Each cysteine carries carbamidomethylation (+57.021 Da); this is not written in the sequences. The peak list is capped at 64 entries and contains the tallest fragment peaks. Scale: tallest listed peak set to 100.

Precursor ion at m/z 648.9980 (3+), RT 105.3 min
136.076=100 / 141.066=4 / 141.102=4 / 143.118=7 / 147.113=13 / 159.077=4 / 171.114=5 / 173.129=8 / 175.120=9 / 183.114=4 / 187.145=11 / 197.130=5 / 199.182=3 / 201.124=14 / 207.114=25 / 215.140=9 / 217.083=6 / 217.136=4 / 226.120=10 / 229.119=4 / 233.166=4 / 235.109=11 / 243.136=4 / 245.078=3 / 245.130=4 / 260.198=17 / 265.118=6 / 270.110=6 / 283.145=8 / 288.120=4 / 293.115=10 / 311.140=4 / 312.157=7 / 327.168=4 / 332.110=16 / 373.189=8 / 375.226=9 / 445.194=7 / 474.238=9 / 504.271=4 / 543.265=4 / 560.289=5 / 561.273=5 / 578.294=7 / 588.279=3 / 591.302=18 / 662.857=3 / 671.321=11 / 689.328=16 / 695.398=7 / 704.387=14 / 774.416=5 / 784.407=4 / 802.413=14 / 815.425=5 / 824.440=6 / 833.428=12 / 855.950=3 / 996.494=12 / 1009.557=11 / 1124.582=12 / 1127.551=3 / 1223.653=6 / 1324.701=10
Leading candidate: TPQFSQIFYELSEDLK
Estimated probability: 99%
Mods: none
Chemical formula: C90H133N19O29
Calculated mass: 1943.9517 Da
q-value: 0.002
From protein: Serine-pyruvate aminotransferase (aspAT, Q1PXR8)
Protein positions: 31-46
Residues the ladder does not order: T1-Q3
Ion assignments:
136.076=100 <imm(Y)> / 141.066=4 <unknown> / 141.102=4 <unknown> / 143.118=7 <unknown> / 147.113=13 <y1> / 159.077=4 <unknown> / 171.114=5 <a2> / 173.129=8 <int LS-CO> / 175.120=9 <unknown> / 183.114=4 <int LS-H2O> / 187.145=11 <unknown> / 197.130=5 <unknown> / 199.182=3 <unknown> / 201.124=14 <int LS> / 207.114=25 <int FS-CO> / 215.140=9 <int EL-CO> / 217.083=6 <int SE> / 217.136=4 <unknown> / 226.120=10 <int PQ> / 229.119=4 <int DL> / 233.166=4 <unknown> / 235.109=11 <int FS> / 243.136=4 <int EL> / 245.078=3 <int ED> / 245.130=4 <unknown> / 260.198=17 <y2> / 265.118=6 <int YE-CO> / 270.110=6 <unknown> / 283.145=8 <int FY-CO> / 288.120=4 <unknown> / 293.115=10 <int YE> / 311.140=4 <int FY> / 312.157=7 <unknown> / 327.168=4 <b3> / 332.110=16 <int SED> / 373.189=8 <int PQF> / 375.226=9 <y3> / 445.194=7 <int LSED> / 474.238=9 <b4> / 504.271=4 <y4> / 543.265=4 <b5-H2O> / 560.289=5 <unknown> / 561.273=5 <b5> / 578.294=7 <unknown> / 588.279=3 <int PQFSQ> / 591.302=18 <y5> / 662.857=3 <unknown> / 671.321=11 <b6-H2O> / 689.328=16 <b6> / 695.398=7 <unknown> / 704.387=14 <y6> / 774.416=5 <a7> / 784.407=4 <b7-H2O> / 802.413=14 <b7> / 815.425=5 <y7-H2O> / 824.440=6 <unknown> / 833.428=12 <y7> / 855.950=3 <unknown> / 996.494=12 <y8> / 1009.557=11 <unknown> / 1124.582=12 <unknown> / 1127.551=3 <unknown> / 1223.653=6 <unknown> / 1324.701=10 <unknown>

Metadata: The study's record names Candidatus Kuenenia stuttgartensis and Candidatus Brocadia sapporoensis. Experimental condition: material: enrichment culture biomass. Protease for the digest: trypsin. Note that the data were acquired on Q Exactive with HCD fragmentation.